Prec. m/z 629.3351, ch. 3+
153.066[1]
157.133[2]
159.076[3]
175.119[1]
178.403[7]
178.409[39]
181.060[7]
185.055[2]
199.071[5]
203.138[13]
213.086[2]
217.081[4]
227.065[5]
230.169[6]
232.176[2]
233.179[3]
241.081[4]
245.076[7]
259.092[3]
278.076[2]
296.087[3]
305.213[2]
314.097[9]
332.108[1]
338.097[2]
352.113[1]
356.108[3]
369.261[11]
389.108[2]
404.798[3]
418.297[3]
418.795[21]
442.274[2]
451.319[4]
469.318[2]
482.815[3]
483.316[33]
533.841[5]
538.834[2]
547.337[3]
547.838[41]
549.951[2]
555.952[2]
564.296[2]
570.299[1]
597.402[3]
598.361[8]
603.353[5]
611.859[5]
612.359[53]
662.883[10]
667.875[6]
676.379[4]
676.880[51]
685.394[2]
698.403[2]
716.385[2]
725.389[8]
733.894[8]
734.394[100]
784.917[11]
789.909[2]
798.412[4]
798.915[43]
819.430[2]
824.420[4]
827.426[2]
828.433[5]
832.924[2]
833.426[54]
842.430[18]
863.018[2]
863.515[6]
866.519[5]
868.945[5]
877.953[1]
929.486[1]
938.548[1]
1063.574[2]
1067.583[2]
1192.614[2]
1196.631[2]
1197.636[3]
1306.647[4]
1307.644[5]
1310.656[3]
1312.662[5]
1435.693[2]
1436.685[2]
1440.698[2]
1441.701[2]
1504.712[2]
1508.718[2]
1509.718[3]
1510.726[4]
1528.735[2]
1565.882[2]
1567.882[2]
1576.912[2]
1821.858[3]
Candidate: [TMTpro]-K[TMTpro]VEEEEDESAL
Est. probability: 99%
Not ruled out: none in contention
Mods: a TMTpro tag on the N-terminus and a TMTpro tag on K1
Formula: C68[13C]14H134N14[15N]4O31
Precursor error: +1.1 ppm
Bonds covered: 10 of 10
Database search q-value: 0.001
Neutral mass: 1884.983 Da
Cleavage: one end was not made by the enzyme
Fragment matches:
- internal-SA, 159.076
- internal-ES-H2O, 199.071
- y2, 203.138
- internal-ES, 217.081
- internal-ED-H2O, 227.065
- internal-EE-H2O, 241.081
- internal-ED, 245.076
- internal-EE, 259.092
- whole tag, 305.213
- internal-DES-H2O, 314.097
- internal-DES, 332.108
- b1++, 369.261
- b2++, 418.795
- b3++, 483.316
- b4-H2O++, 538.834
- b4++, 547.838
- b5-H2O++, 603.353
- b5++, 612.359
- b6-H2O++, 667.875
- b6++, 676.880
- b7-H2O++, 725.389
- b7++, 734.394
- b8-H2O++, 789.909
- b8++, 798.915
- b9-H2O++, 833.426
- b9++, 842.430
- b10-H2O++, 868.945
- b10++, 877.953

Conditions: Taxon: Homo sapiens. Protease for the digest: trypsin. The instrument was Orbitrap Fusion Lumos, and the fragmentation method was HCD.